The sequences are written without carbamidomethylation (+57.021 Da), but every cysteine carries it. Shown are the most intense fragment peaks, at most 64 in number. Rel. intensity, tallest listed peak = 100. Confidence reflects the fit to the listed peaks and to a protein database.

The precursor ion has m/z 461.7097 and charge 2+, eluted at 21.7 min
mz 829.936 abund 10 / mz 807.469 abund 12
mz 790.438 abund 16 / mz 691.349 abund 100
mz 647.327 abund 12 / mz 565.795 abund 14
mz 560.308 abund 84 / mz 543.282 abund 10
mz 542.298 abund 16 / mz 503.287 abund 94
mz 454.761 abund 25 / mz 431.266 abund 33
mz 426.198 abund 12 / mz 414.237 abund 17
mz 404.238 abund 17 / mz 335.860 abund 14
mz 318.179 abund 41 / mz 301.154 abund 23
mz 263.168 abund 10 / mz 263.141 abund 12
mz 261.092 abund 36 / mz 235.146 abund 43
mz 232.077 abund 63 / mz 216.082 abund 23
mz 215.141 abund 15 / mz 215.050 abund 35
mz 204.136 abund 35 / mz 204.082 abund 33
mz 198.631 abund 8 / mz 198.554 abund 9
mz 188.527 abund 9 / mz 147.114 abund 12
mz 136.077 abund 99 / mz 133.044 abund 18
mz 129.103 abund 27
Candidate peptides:
1. ACMELNGK, 0.99
Chemical formula: C36H63N11O13S2
Theoretical neutral mass: 921.4048 Da
Precursor error: +0.0 ppm
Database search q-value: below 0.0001
Precursor neutral mass: 921.405 Da
Ion assignments:
mz 829.936 abund 10 <unassigned> / mz 807.469 abund 12 <unassigned>
mz 790.438 abund 16 <unassigned> / mz 691.349 abund 100 <y6+>
mz 647.327 abund 12 <unassigned> / mz 565.795 abund 14 <unassigned>
mz 560.308 abund 84 <y5+> / mz 543.282 abund 10 <y5-NH3+>
mz 542.298 abund 16 <y5-H2O+> / mz 503.287 abund 94 <unassigned>
mz 454.761 abund 25 <unassigned> / mz 431.266 abund 33 <y4+>
mz 426.198 abund 12 <y7++> / mz 414.237 abund 17 <y4-NH3+>
mz 404.238 abund 17 <unassigned> / mz 335.860 abund 14 <unassigned>
mz 318.179 abund 41 <y3+> / mz 301.154 abund 23 <y3-NH3+>
mz 263.168 abund 10 <unassigned> / mz 263.141 abund 12 <unassigned>
mz 261.092 abund 36 <internal-ME> / mz 235.146 abund 43 <unassigned>
mz 232.077 abund 63 <b2+> / mz 216.082 abund 23 <unassigned>
mz 215.141 abund 15 <unassigned> / mz 215.050 abund 35 <unassigned>
mz 204.136 abund 35 <y2+> / mz 204.082 abund 33 <a2+>
mz 198.631 abund 8 <unassigned> / mz 198.554 abund 9 <unassigned>
mz 188.527 abund 9 <unassigned> / mz 147.114 abund 12 <y1+>
mz 136.077 abund 99 <unassigned> / mz 133.044 abund 18 <immonium C(cam)>
mz 129.103 abund 27 <y1-H2O+>

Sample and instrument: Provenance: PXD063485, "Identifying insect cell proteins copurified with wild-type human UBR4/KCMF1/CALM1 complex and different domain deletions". Sample organism: Trichoplusia ni. Recorded for this sample: strain: High Five cells; material: purified recombinant human UBR4/KCMF1/CALM1 complex with copurified insect proteins; extract: HisTrap affinity and size-exclusion purification. Digest: trypsin. The fragmentation method was HCD, and the measurements were made on Orbitrap Exploris 480.